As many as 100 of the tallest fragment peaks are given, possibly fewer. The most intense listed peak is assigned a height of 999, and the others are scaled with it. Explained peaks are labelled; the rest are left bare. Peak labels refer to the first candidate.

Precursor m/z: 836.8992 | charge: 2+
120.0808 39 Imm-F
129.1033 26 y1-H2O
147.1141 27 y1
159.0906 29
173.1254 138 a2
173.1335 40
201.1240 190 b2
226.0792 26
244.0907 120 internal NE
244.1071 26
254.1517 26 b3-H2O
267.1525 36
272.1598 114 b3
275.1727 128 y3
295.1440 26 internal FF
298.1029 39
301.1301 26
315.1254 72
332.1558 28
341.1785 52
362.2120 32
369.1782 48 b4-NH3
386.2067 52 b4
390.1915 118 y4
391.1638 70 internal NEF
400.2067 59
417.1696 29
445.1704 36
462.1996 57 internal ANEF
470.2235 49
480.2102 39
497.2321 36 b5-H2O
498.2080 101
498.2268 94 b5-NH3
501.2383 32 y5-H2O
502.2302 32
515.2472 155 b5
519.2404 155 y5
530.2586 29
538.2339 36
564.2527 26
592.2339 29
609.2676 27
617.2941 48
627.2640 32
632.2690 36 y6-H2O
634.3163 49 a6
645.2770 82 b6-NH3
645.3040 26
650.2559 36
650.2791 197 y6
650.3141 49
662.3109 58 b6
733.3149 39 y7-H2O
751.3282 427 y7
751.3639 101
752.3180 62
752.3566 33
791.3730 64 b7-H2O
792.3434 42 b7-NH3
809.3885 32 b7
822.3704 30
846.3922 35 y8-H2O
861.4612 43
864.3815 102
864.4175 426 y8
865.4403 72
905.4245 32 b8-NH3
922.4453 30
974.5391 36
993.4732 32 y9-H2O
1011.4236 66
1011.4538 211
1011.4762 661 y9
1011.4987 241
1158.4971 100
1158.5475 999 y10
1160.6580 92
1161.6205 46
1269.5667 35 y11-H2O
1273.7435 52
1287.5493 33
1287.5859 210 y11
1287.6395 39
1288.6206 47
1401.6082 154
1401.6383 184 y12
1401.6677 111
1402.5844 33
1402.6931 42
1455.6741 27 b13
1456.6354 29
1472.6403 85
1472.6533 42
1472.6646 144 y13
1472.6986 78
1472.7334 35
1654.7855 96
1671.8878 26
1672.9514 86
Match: SLANEFFLTMEDGAK
Conf.: 99%
Molecular formula: C74H113N17O25S
Share of listed intensity explained: 62%
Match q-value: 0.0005
Neutral mass: 1671.784 Da
Order not fixed by the main ion series: S1-L2

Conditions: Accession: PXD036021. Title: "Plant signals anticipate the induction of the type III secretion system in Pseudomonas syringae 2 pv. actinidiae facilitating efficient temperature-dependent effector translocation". Biological source: Pseudomonas syringae. Sample details: material: culture supernatant (secretome); medium: hrp-inducing minimal medium (HIM). The proteins were cleaved with trypsin. Tandem mass spectra were obtained on TripleTOF 5600.